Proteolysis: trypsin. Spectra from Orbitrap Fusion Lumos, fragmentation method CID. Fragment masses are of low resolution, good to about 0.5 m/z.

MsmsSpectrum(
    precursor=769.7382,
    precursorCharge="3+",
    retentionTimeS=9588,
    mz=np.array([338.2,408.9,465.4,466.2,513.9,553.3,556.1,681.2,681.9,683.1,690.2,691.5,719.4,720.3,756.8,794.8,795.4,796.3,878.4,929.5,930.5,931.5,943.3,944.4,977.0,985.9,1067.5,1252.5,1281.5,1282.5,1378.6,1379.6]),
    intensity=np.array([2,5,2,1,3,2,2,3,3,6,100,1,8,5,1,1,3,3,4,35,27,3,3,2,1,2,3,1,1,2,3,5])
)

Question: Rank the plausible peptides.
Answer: [+229.1629]-PATGYPLPPQIFNESQYR (near certain, 99%)

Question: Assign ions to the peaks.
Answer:
| m/z | ion |
|---|---|
| 338.2 | y2 |
| 553.3 | y4 |
| 683.1 | b11 2+ |
| 690.2 | y11 2+ |
| 719.4 | b5 |
| 929.5 | b7 |
| 930.5 | b7 M+1 |
| 943.3 | y7 |
| 944.4 | y7 M+1 |
| 1281.5 | y10 |
| 1378.6 | y11 |

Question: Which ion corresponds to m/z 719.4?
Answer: m/z 719.4 corresponds to b5, i.e. the first 5 residues (PATGY), charge 1+.

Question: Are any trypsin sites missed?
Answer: No.

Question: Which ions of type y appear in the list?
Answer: y2, y4, y7, y10 and y11.

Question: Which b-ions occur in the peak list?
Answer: b5, b7 and b11.